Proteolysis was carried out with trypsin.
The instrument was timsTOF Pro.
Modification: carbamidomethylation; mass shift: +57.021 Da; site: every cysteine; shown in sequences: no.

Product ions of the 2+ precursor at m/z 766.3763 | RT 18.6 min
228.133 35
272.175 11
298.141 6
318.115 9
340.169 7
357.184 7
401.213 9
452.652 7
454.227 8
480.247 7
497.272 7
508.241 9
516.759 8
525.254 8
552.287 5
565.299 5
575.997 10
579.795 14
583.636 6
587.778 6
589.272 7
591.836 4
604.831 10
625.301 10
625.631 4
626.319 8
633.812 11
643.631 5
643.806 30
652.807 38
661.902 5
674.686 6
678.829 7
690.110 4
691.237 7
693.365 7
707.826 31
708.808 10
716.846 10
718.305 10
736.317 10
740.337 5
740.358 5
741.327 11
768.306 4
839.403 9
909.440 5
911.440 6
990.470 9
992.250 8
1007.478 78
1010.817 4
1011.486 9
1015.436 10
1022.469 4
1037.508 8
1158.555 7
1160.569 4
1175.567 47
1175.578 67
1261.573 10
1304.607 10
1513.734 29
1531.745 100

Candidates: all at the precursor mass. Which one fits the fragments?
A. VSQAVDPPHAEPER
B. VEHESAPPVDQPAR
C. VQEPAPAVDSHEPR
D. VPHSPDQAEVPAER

The answer is C.

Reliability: 0.99
Explained peaks:
- 1531.745: precursor
- 1007.478: y9
- 1175.578: y11
- 652.807: y12 2+
- 228.133: b2
- 707.826: y13-H2O 2+
- 643.806: y12-H2O 2+
- 272.175: y2
- 1304.607: y12
- 625.301: y5
- 716.846: y13 2+
- 839.403: y7
- 401.213: y3
- 508.241: b5-NH3
- 990.470: y9-NH3
- 454.227: b4
- 1158.555: y11-NH3
- 693.365: b7
- 298.141: int EPA
- 740.337: y6